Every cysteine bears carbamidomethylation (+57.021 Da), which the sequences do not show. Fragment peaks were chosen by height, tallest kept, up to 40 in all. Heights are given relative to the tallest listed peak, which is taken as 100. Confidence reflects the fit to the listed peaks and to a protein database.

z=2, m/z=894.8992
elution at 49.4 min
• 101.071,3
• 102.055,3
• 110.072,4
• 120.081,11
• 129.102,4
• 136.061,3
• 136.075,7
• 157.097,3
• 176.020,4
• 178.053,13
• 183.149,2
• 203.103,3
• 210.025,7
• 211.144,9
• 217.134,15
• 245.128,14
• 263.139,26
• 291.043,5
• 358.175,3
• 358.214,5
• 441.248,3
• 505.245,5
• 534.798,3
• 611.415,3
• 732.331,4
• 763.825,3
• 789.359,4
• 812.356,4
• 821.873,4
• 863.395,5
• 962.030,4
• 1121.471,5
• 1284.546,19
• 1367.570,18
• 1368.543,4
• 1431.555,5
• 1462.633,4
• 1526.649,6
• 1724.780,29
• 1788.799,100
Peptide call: FPLM[+15.9949]YEENSRENPF
Assignment confidence: 99%
PTMs: oxidation on M4
Elemental formula: C80H113N19O26S
Share of listed intensity explained: 36%
Cleavages seen: 7 of 13
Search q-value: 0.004
Source protein: Secretogranin-2 (Scg2, Q03517)
Neutral mass: 1787.784 Da
Order taken from the database: F1-P2, N8-N12
Ion assignments:
  263.139 y2
  1284.546 y10
  217.134 a2
  245.128 b2
  120.081 imm. F
  136.075 imm. Y
  1526.649 b12
  358.214 b3
  863.395 y7
  1121.471 y9
  505.245 b4
  812.356 b13^2
  732.331 y6-NH3
  763.825 b12^2
  358.175 int(PLM[+15.9949])
  441.248 b4-CH4SO
  102.055 imm. E

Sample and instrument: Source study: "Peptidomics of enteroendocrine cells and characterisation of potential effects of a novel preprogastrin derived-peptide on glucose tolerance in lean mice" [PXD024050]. The analysed material came from Mus musculus. No protease was added before measurement. Which instrument? Q Exactive.